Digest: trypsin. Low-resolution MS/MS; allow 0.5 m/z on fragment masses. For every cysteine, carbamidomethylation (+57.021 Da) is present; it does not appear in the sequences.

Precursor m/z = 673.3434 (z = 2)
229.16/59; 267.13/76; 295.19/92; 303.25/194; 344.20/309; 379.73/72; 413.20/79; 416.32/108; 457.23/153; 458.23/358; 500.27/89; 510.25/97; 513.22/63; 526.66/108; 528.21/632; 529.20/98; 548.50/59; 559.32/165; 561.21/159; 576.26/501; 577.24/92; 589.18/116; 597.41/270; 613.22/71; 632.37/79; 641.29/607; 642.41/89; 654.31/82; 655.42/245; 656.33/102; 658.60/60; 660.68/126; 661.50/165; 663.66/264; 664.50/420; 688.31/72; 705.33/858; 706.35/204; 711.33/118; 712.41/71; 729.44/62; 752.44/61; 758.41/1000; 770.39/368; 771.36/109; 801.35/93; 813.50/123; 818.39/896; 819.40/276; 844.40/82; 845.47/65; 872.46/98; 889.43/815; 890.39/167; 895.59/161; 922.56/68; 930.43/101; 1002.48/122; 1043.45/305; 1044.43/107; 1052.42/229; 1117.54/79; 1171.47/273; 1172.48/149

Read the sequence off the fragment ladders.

The neutral mass calculated from the precursor m/z 673.3434 and charge 2+ is 1344.672 Da.

We read the y series from the C-terminus, starting from water plus a proton (19.018):
y2 303.25: +284.23 = a gap that could be F + H, or H + M(+15.99), or K/Q + R
y3 416.32: +113.07 = L/I
y4 576.26: +159.94 = C(+57.02)
y5 705.33: +129.07 = E
y6 818.39: +113.06 = L/I
y7 889.43: +71.04 = A
y8 1002.48: +113.05 = L/I
y9 1117.54: +115.06 = D
Spacing between the final y ion and MH+: 228.14 = a gap that could be D + L/I, or E + V, or M + P, or N + N

b fragments, read from the N-terminus, starting with one proton (1.007):
b2 229.16: +228.15 = a gap that could be D + L/I, or E + V, or M + P, or N + N
b3 344.20: +115.04 = D
b4 457.23: +113.03 = L/I
b5 528.21: +70.98 = A
b6 641.29: +113.08 = L/I
b7 770.39: +129.10 = E
b8 930.43: +160.04 = C(+57.02)
b9 1043.45: +113.02 = L/I
b10 1171.47: +128.02 = K/Q
Remainder from the last b ion to MH+ minus water: 156.20 = R

These singly charged ions give only part of the sequence: [228.15]DLALECL(K/Q)R. L is written for L/I.

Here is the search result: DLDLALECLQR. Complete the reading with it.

DL accounts for the 228.15 gap (calc. 228.111).
The peptide's calculated mass is 1344.671 Da.

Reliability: 0.99
Peak annotations: 303.25 (y2), 416.32 (y3), 576.26 (y4), 705.33 (y5), 818.39 (y6), 889.43 (y7), 1002.48 (y8), 1117.54 (y9), 229.16 (b2), 344.20 (b3), 457.23 (b4), 528.21 (b5), 641.29 (b6), 770.39 (b7), 930.43 (b8), 1043.45 (b9), 1171.47 (b10), 688.31 (y5-NH3), 801.35 (y6-NH3), 510.25 (b5-H2O), 752.44 (b7-H2O), 500.27 (a5), 559.32 (y9(2+) or y4-NH3), 664.50 (precursor-H2O(2+)), 529.20 (b5 isotope), 577.24 (y4 isotope), 642.41 (b6 isotope), 706.35 (y5 isotope), 771.36 (b7 isotope), 819.40 (y6 isotope), 890.39 (y7 isotope), 1044.43 (b9 isotope), 1172.48 (b10 isotope)